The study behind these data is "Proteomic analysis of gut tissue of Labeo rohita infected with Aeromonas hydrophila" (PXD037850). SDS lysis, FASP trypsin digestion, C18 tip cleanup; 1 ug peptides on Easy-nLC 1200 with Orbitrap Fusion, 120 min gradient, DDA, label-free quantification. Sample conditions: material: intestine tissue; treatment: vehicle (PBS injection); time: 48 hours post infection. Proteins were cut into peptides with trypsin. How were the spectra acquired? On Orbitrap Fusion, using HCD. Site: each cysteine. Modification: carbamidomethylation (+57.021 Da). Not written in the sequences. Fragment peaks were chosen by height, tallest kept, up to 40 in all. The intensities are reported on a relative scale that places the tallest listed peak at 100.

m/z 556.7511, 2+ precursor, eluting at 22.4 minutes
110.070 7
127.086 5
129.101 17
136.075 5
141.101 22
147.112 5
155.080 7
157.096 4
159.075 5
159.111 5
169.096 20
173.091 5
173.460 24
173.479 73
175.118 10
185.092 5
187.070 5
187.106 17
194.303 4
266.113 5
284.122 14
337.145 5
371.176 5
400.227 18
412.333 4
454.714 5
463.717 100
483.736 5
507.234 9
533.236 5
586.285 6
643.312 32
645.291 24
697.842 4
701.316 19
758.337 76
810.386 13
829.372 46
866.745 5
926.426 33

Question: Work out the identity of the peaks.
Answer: y1 +R at 175.118, y7 at 701.316, y8 +G at 758.337, y9 +A at 829.372, y10 +P at 926.426, y10++ at 463.717, b2 +EG at 187.070, b3 +P at 284.122, y10-H2O++ at 454.714, b3-H2O at 266.113, b4-H2O at 337.145, a2 at 159.075, GP-CO internal at 127.086, PA-CO internal at 141.101, GP internal at 155.080, PA internal at 169.096

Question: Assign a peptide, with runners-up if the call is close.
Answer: EGPAGPAGQ(deam)DGR
How sure: good, 90%

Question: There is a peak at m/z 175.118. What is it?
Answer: The ion y1 accounts for m/z 175.118: the last residue (R), charge 1+.

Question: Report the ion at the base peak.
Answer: The annotation at m/z 463.717 is y10++, which stands for the last 10 residues (PAGPAGQDGR), charge 2+.

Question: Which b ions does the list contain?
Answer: b2 and b3.